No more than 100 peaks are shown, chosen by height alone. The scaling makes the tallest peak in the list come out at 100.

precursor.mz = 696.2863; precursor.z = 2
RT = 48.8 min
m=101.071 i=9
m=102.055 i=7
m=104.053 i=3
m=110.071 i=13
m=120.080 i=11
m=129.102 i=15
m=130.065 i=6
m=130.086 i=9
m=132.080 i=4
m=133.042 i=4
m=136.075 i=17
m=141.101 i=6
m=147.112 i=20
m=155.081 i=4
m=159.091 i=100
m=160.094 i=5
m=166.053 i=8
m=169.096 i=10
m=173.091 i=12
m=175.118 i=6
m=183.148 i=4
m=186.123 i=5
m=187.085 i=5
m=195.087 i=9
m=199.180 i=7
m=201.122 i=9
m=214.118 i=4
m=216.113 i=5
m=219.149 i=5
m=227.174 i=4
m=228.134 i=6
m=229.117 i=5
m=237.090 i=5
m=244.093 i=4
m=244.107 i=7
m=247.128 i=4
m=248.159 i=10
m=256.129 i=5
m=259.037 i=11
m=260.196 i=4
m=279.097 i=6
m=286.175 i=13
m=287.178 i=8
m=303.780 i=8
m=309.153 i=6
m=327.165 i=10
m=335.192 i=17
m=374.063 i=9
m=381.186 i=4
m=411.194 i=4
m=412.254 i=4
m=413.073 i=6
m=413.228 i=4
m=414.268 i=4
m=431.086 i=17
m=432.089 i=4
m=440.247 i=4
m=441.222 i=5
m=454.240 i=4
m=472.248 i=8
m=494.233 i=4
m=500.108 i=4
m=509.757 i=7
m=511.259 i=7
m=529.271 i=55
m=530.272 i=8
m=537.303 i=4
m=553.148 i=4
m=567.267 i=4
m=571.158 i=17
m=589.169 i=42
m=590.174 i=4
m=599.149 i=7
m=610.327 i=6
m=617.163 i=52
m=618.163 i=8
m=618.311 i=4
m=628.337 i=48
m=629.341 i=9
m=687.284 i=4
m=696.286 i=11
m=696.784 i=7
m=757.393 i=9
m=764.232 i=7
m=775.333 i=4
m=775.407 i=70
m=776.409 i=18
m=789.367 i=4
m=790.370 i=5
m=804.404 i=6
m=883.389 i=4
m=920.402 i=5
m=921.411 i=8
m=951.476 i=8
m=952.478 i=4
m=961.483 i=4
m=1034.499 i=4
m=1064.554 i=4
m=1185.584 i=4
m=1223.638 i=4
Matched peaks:
* 147.112 = y1 +K
* 248.159 = y2 +T
* 335.192 = y3 +S
* 472.248 = y4 +H
* 529.271 = y5 +G
* 628.337 = y6 +V
* 775.407 = y7 +F
* 961.483 = y8 +W
* 509.757 = y9²⁺ +G
* 567.267 = y10²⁺ +D
* 259.037 = b2 +C[Pyro-carbamidomethyl]D
* 374.063 = b3 +D
* 431.086 = b4 +G
* 617.163 = b5 +W
* 764.232 = b6 +F
* 129.102 = y1-H2O
* 130.086 = y1-NH3
* 454.240 = y4-H2O
* 511.259 = y5-H2O
* 610.327 = y6-H2O
* 757.393 = y7-H2O
* 413.073 = b4-H2O
* 599.149 = b5-H2O
* 589.169 = a5
* 687.284 = p-H2O²⁺
* 696.286 = p²⁺
* 195.087 = int. GH
* 216.113 = int. GW-CO
* 244.107 = int. GW
* 381.186 = int. VGHS
* 441.222 = int. FVGH
* 110.071 = Imm-H
* 120.080 = Imm-F
* 159.091 = Imm-W
* 160.094 = Imm-W 13C
* 432.089 = b4 13C
* 530.272 = y5 13C
* 590.174 = a5 13C
* 618.163 = b5 13C
* 629.341 = y6 13C
* 696.784 = p²⁺ 13C
* 776.409 = y7 13C
Peptide call: C[Pyro-carbamidomethyl]DDGWFVGHSTK (more likely than not)
Observed mass: 1390.558 Da

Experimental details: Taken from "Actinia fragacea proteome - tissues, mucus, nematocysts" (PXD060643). Source species: Actinia fragacea. Sample conditions: extract: SDT buffer protein extract, trypsin digest. Proteolysis: trypsin. Instrument: Q Exactive HF, HCD.